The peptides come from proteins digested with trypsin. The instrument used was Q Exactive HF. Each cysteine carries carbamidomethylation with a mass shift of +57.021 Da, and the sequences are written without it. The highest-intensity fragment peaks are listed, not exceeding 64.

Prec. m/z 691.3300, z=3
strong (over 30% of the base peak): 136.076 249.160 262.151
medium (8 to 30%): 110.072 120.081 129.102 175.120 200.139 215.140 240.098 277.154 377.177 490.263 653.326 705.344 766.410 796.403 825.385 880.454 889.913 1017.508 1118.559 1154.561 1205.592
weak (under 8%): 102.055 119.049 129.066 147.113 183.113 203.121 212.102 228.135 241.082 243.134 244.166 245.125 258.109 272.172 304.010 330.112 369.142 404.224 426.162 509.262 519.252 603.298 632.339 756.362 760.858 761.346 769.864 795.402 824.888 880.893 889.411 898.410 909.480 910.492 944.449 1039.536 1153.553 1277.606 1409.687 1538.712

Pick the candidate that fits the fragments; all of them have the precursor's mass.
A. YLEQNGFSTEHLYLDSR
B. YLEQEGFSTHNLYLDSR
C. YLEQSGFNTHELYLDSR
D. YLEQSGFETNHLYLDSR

B
Matched ions (b and y): 10 for A, 18 for B, 11 for C and 14 for D.

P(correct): 99%
What each peak is: E immonium 102.055, H immonium 110.072, F immonium 120.081, Y immonium 136.076, y1 175.120, internal NL-CO 200.139, internal LE-CO 215.140, internal NL 228.135, internal EQ-H2O 240.098, internal LE 243.134, y2-NH3 245.125, a2 249.160, internal EQ 258.109, y2 262.151, b2 277.154, y3 377.177, y4 490.263, y8++ 509.262, y10++ 603.298, y5 653.326, y12++ 705.344, y13-H2O++ 760.858, y13-NH3++ 761.346, y6 766.410, y13++ 769.864, y14-H2O++ 824.888, y14-NH3++ 825.385, y7 880.454, y15-H2O++ 889.411, y15-H2O++ M+1 889.913, y15++ 898.410, y8 1017.508, y9 1118.559, y10 1205.592, y12 1409.687, y13 1538.712